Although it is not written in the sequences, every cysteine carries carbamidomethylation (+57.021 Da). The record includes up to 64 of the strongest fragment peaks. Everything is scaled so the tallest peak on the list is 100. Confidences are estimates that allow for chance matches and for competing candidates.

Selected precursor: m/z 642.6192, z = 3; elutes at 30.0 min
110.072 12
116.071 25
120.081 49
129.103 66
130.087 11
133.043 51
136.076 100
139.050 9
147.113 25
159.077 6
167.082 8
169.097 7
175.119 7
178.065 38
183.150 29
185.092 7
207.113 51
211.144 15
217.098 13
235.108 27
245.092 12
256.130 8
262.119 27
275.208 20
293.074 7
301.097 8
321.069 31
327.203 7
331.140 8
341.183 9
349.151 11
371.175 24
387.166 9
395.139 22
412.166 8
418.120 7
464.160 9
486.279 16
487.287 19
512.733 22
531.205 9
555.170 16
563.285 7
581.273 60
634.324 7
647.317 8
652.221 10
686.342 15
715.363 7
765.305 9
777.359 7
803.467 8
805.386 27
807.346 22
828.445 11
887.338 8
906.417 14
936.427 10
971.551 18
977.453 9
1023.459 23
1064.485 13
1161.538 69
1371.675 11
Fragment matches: 147.113 = y1; 275.208 = y2; 487.287 = y4; 647.317 = y5; 807.346 = y6; 906.417 = y7; 977.453 = y8; 1064.485 = y9; 1161.538 = y10; 581.273 = y10(2+); 1371.675 = y12; 686.342 = y12(2+); 235.108 = b2; 395.139 = b3; 555.170 = b4; 652.221 = b5; 765.305 = b6; 129.103 = y1-H2O; 130.087 = y1-NH3; 217.098 = b2-H2O; 207.113 = a2; 159.077 = int(SA); 167.082 = int(PS-H2O); 183.150 = int(PL-CO); 185.092 = int(PS); 211.144 = int(PL); 256.130 = int(PSA); 293.074 = int(CC-CO); 321.069 = int(CC); 341.183 = int(PDK); 371.175 = int(CPL); 418.120 = int(CCP); 531.205 = int(CCPL); 133.043 = imm C(cam); 136.076 = imm Y
Candidate sequences:
* YACCPLPSAVCCPDKK (0.99)
PTMs: only the fixed ones | Share of listed intensity explained: 66% | Backbone bonds with an ion: 13 of 15 | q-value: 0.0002 | Protein: Progranulin-like (LOC116298313, A0A6P8IC93) | Protein positions: 306-321

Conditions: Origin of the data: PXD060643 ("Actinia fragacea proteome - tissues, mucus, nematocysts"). Material from Actinia fragacea was analysed. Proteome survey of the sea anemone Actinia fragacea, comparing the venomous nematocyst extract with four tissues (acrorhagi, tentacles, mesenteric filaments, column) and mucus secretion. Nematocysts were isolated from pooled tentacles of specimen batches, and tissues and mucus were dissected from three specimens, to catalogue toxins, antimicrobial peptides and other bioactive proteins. Proteins were proteolysed with trypsin. Data were collected with HCD fragmentation on Q Exactive HF.